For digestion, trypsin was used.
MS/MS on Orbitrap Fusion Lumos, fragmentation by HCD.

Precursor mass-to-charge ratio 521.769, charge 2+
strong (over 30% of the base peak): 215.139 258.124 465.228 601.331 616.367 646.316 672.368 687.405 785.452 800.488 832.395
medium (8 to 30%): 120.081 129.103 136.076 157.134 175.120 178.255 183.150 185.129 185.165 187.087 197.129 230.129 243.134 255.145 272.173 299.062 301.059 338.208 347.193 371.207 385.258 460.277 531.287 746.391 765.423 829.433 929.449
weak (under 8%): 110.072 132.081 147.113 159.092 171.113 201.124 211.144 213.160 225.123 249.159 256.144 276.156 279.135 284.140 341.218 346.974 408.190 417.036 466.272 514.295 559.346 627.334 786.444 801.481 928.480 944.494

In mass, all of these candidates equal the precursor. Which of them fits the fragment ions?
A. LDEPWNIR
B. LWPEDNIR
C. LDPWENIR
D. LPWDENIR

D, peptide LPWDENIR. Number of matched b and y ions: 3 for A, 4 for B, 4 for C and 7 for D.

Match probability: 99%
Assignments: imm. W = 159.092; y1 = 175.120; a2 = 183.150; b2 = 211.144; y6-NH3²⁺ = 408.190; y7²⁺ = 465.228; y4 = 531.287; y5 = 646.316; y6 = 832.395; y7 = 929.449
Probably co-isolated: EILAGVLAEK (2+), giving y1 = 147.113; b2 = 243.134; y2 = 276.156; y3 = 347.193; y4 = 460.277; y5 = 559.346; y6 = 616.367; y7 = 687.405; y8 = 800.488